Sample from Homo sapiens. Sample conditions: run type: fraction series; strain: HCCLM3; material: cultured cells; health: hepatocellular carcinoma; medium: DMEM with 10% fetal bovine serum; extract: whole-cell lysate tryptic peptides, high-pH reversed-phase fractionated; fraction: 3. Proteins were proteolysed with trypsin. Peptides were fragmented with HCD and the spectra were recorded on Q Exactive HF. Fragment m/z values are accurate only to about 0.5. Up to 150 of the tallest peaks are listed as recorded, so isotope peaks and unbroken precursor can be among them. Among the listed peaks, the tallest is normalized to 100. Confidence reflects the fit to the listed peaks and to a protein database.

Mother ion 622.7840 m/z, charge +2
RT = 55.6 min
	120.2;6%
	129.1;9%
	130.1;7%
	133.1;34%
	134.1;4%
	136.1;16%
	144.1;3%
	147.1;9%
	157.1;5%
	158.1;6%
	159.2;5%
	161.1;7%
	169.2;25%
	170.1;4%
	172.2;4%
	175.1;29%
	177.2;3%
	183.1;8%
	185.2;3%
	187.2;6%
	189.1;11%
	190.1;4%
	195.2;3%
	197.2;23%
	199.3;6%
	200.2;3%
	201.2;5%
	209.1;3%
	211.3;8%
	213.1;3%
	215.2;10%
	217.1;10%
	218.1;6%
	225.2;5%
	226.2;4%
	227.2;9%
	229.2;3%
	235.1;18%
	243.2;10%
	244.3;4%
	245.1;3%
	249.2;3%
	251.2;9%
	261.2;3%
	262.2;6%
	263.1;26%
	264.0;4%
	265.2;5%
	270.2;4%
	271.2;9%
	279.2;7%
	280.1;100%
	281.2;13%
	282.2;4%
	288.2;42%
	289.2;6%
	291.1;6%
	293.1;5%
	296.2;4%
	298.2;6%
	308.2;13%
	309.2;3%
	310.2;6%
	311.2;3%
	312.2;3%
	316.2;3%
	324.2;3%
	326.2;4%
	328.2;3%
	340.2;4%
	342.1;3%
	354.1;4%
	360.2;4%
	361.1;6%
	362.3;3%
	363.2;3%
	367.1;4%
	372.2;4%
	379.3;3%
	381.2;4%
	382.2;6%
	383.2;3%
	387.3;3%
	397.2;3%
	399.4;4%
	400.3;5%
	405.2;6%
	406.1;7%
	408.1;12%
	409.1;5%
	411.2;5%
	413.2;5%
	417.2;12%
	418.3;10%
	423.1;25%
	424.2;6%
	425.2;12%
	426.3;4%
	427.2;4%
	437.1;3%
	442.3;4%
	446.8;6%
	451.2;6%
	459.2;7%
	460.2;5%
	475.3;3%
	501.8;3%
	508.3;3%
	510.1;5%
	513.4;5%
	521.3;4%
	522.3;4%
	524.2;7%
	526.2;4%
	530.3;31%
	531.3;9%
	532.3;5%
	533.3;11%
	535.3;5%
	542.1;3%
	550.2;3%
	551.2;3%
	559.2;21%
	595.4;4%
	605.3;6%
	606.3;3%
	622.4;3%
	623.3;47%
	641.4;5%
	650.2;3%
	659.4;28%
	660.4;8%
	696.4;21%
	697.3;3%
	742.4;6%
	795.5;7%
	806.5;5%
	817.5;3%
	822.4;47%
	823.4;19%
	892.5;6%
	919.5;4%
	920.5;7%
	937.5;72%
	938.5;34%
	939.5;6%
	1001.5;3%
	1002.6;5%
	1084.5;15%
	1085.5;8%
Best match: C(+57.02)FDYEIEIR (high)
Mods: carbamidomethylation on C1
Formula: C55H81N13O18S
Calculated mass: 1243.5543 Da
Mass error: -0.7 ppm
Bond coverage: 8 of 8
Species: Homo sapiens
Stretches of unproven order: none
Annotation: 133.1 [a1+]; 136.1 [Imm-Y]; 157.1 [y1-H2O+]; 175.1 [y1+]; 270.2 [y2-H2O+]; 271.2 [y2-NH3+]; 280.1 [a2+]; 288.2 [y2+]; 308.2 [b2+]; 405.2 [b3-H2O+]; 417.2 [y3+]; 423.1 [b3+]; 424.2 [b3+ isotope]; 530.3 [y4+]; 531.3 [y4+ isotope]; 659.4 [y5+]; 660.4 [y5+ isotope]; 822.4 [y6+]; 823.4 [y6+ isotope]; 919.5 [y7-H2O+]; 920.5 [y7-NH3+]; 937.5 [y7+]; 938.5 [y7+ isotope]; 1084.5 [y8+]; 1085.5 [y8+ isotope]